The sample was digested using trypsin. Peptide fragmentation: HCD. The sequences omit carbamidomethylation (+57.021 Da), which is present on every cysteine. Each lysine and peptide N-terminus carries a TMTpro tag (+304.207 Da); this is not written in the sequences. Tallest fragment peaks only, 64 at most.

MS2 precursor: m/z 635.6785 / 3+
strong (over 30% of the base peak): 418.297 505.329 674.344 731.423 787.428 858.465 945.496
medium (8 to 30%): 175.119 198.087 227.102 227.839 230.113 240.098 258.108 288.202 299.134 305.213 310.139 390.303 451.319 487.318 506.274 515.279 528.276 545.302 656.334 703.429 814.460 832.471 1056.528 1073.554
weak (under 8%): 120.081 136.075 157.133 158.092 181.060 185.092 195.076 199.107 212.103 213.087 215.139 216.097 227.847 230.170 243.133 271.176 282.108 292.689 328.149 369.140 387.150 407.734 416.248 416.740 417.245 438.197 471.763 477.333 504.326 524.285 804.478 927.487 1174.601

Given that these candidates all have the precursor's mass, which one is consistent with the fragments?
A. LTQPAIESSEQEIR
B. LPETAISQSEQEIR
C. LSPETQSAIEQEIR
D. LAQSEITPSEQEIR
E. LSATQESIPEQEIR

LSPETQSAIEQEIR, listed as C.

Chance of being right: 99%
Annotated peaks: 505.329 -> b2+, 731.423 -> b4+, 945.496 -> y8+, 787.428 -> y6+, 674.344 -> y5+, 858.465 -> y7+, 418.297 -> b1+, 175.119 -> y1+, 487.318 -> b2-H2O+, 545.302 -> y4+, 288.202 -> y2+, 832.471 -> b5+, 305.213 -> whole tag, 310.139 -> int(PET-H2O), 1073.554 -> y9+, 227.102 -> int(PE), 703.429 -> a4+, 814.460 -> b5-H2O+, 230.113 -> int(TQ), 240.098 -> int(EQ-H2O), 1056.528 -> y9-NH3+, 198.087 -> int(QS-H2O), 390.303 -> a1+, 656.334 -> y5-H2O+, 528.276 -> y4-NH3+, 258.108 -> int(EQ), 158.092 -> y1-NH3+, 477.333 -> a2+, 199.107 -> int(PE-CO), 417.245 -> y3+, 212.103 -> int(TQ-H2O), 1174.601 -> y10+, 271.176 -> y2-NH3+, 369.140 -> int(EQE-H2O), 215.139 -> int(IE-CO), 927.487 -> y8-H2O+, 216.097 -> int(QS), 243.133 -> int(IE), 387.150 -> int(EQE), 804.478 -> a5+, 328.149 -> int(PET), 185.092 -> int(SP)